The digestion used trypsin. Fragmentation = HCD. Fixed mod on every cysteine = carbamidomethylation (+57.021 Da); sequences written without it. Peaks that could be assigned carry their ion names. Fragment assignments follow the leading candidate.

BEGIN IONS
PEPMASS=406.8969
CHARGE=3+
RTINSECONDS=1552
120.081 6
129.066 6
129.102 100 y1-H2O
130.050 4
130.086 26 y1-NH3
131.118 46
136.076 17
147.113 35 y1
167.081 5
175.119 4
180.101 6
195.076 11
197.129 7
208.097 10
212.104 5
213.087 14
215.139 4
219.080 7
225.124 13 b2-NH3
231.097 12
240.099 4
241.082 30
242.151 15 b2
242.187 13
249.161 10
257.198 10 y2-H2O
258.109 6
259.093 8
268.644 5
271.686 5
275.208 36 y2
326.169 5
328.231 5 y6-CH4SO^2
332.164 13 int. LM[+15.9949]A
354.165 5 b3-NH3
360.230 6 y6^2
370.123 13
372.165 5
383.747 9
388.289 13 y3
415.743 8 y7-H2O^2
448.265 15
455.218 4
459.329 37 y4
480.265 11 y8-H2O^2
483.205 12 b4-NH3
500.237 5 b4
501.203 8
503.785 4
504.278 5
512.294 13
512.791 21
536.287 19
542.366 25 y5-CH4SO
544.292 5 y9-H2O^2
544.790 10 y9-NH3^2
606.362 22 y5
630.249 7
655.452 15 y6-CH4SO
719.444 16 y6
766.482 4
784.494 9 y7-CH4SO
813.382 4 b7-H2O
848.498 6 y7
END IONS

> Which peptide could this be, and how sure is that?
{"LQEELM[+15.9949]ALKK": "confident, 99%"}

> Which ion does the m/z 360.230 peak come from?
The peak at m/z 360.230 comes from y6^2, that is, the last 6 residues (LMALKK), charge 2+.

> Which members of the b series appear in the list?
b2 and b4.

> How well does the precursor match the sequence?
Taking 406.8969 as the calculated m/z, the error equals -0.1 ppm.